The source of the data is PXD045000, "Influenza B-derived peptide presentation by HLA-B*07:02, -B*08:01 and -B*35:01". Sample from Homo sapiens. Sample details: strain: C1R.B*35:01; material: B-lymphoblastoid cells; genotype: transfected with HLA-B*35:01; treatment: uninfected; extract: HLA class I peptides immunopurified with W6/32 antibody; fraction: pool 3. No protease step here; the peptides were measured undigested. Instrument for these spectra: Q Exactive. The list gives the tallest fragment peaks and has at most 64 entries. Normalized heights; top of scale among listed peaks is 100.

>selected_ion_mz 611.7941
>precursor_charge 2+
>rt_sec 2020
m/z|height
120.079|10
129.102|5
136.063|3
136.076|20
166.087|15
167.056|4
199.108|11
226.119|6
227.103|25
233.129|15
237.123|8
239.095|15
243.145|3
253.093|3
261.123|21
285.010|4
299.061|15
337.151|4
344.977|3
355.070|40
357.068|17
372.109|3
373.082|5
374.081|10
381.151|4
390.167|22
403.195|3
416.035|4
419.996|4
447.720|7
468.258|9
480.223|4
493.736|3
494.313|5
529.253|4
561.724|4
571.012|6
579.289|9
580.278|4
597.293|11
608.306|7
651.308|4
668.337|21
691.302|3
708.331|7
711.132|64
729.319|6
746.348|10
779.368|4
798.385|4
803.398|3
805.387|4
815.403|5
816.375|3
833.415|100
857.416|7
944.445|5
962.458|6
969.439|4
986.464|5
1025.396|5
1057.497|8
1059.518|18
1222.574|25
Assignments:
166.09 y1 +F
237.12 y2 +A
608.31 y5 +NKE
833.42 y7 +PQ
962.46 y8 +E
1059.52 y9 +P
261.12 b2 +YP
390.17 b3 +E
729.32 b6 +PQN
857.42 b7 +K
986.46 b8 +E
493.74 b8++
1057.50 b9 +A
529.25 b9++
815.40 y7-H2O
944.45 y8-H2O
969.44 b8-NH3
233.13 a2
1222.57 prec
199.11 internal-PE-CO
226.12 internal-PQ
227.10 internal-PE
243.15 internal-NK
468.26 internal-PQNK
668.34 internal-PQNKEA
120.08 immonium F
136.08 immonium Y
Sequence: YPEPQNKEAF [secure]
Elemental formula: C56H79N13O18 | Calculated monoisotopic mass: 1221.5666 Da | Error: +5.8 ppm | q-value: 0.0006 | Protein's organism: Homo sapiens | Neutral mass: 1221.574 Da | Order taken from the database: P4-Q5